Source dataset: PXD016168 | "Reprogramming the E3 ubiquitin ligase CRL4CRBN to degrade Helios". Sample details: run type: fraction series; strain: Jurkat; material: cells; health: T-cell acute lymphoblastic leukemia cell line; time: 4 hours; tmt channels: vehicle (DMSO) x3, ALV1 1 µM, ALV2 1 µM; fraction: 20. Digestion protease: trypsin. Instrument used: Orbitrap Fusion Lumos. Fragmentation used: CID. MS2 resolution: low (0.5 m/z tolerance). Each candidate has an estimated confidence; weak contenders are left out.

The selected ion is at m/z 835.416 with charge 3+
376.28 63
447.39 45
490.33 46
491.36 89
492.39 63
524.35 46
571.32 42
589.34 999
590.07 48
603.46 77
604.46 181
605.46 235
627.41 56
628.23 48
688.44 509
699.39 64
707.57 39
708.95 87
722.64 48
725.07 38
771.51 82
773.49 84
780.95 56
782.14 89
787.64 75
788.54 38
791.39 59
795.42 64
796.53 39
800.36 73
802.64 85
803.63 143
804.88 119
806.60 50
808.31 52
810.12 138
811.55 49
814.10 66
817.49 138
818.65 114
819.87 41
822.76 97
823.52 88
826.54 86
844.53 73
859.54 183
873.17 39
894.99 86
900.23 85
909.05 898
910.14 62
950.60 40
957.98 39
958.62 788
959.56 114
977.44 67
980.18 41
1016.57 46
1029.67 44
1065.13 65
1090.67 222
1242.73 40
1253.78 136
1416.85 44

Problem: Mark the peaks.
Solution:
m/z 589.34: y5
m/z 688.44: y6 +V
m/z 787.64: y7 +V
m/z 844.53: y8 +G
m/z 524.35: b5
m/z 977.44: b9
m/z 1090.67: b10 +I
m/z 1253.78: b11 +Y
m/z 627.41: b11^2
m/z 1416.85: b12 +Y
m/z 708.95: b12^2
m/z 773.49: b13^2 +E
m/z 859.54: b15^2 +DG
m/z 909.05: b16^2 +V
m/z 958.62: b17^2 +V
m/z 571.32: y5-H2O
m/z 826.54: y8-H2O
m/z 603.46: b6-H2O
m/z 604.46: b6-NH3
m/z 900.23: b16-H2O^2
m/z 788.54: y7 M+1

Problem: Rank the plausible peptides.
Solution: QLGPQPQDIIYYEDGVVPTTDR (confident)